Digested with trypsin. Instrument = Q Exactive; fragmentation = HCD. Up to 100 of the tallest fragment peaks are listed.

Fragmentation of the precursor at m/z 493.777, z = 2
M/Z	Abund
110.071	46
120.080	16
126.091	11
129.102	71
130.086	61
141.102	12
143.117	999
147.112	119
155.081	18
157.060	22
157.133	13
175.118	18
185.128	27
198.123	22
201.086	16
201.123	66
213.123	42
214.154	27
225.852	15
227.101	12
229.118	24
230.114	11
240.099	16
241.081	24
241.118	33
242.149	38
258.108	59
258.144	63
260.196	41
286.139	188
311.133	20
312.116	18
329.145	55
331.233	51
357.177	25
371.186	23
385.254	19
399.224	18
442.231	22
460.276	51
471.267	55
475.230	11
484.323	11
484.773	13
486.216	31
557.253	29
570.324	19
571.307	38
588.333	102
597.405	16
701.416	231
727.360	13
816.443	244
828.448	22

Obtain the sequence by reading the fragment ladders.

Converting the precursor at m/z 493.777 (2+) to neutral mass gives 985.539 Da.

y series, reading in from the C-terminus, initial value water plus a proton (19.018):
y1 147.112: +128.094 = K
y2 260.196: +113.084 = L/I
y3 331.233: +71.037 = A
y4 460.276: +129.043 = E
y5 588.333: +128.057 = Q
y6 701.416: +113.083 = L/I
y7 816.443: +115.027 = D
MH+ - last y ion: 170.10 = L/I with the terminal +57.02

b ladder, starting at 1.007 for a proton, read from the N-terminus:
b2 286.139: +285.132 = a mass that would fit E + R, or V + W
b3 399.224: +113.085 = L/I
b(n) 727.360: +328.136 = a gap (residues unknown)
How far from the last b ion to MH+ minus water? 241.18 = a mass that would fit K + L/I

Peptide: (+57.02)-LDIQEALK | calculated mass: 985.544 Da. The ladders do not distinguish L from I.

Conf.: probable
Fragment assignments:
  129.102 y(1)-H2O
  130.086 y(1)-NH3
  143.117 a(1)
  147.112 y(1)
  157.133 internal-AL-CO
  185.128 internal-AL
  201.086 internal-EA
  201.123 internal-DI-CO
  214.154 internal-IQ-CO
  229.118 internal-DI
  230.114 internal-QE-CO
  240.099 internal-QE-H2O
  242.149 internal-IQ
  258.108 internal-QE
  258.144 a(2)
  260.196 y(2)
  286.139 b(2)
  311.133 internal-QEA-H2O
  329.145 internal-QEA
  331.233 y(3)
  357.177 internal-DIQ
  399.224 b(3)
  442.231 internal-IQEA
  460.276 y(4)
  484.773 prec-H2O²⁺
  486.216 internal-DIQE
  570.324 y(5)-H2O
  571.307 y(5)-NH3
  588.333 y(5)
  701.416 y(6)
  727.360 b(6)
  816.443 y(7)